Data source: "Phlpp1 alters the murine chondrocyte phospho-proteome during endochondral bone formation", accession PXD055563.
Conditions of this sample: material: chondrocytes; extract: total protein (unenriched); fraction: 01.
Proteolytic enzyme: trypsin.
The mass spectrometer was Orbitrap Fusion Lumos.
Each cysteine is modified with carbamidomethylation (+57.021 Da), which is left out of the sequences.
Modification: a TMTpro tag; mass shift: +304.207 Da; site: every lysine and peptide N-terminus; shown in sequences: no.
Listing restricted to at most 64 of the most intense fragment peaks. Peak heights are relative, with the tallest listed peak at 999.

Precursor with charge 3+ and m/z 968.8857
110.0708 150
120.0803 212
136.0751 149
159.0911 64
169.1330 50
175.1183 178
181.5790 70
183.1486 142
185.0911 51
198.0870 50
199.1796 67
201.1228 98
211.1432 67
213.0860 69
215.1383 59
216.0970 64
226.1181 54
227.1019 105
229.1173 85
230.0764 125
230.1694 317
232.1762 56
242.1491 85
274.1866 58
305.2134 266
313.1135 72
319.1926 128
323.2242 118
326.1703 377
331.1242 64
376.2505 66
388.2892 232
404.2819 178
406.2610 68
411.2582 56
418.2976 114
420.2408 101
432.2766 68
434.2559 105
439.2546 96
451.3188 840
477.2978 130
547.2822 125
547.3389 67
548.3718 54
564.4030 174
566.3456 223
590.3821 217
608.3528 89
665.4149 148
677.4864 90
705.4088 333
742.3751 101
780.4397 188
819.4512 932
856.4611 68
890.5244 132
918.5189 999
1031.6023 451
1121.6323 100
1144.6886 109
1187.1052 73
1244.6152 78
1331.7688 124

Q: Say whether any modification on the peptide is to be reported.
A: None to report.

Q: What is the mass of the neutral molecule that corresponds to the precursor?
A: First m/z − 1.00728, then × 3: 2903.635 Da.

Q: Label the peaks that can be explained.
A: 918.5189 [b6]; 819.4512 [b5]; 451.3188 [y1]; 1031.6023 [b7]; 326.1703 [internal PID]; 705.4088 [b4]; 305.2134 [tag ion]; 566.3456 [y2]; 590.3821 [b3]; 780.4397 [y4]; 665.4149 [y3]; 183.1486 [internal PI-CO]; 890.5244 [a6]; 477.2978 [b2]; 230.0764 [internal DN]; 1331.7688 [y9]; 1144.6886 [b8]; 1121.6323 [y7]; 201.1228 [internal ID-CO]; 439.2546 [internal PIDL]; 242.1491 [internal IQ]; 229.1173 [internal ID]; 313.1135 [internal QSD-H2O]; 406.2610 [b1]; 211.1432 [internal PI]; 331.1242 [internal QSD]; 216.0970 [internal QS]; 198.0870 [internal QS-H2O]

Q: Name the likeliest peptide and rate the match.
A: {"TAIDNVLIQSDVPIDLLDVDK": "confident"}

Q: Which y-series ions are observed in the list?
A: y1, y2, y3, y4, y7 and y9.

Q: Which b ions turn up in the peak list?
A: b1, b2, b3, b4, b5, b6, b7 and b8.

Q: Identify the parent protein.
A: BBSome complex member BBS7 (Bbs7, Q8K2G4), residues 402 to 422.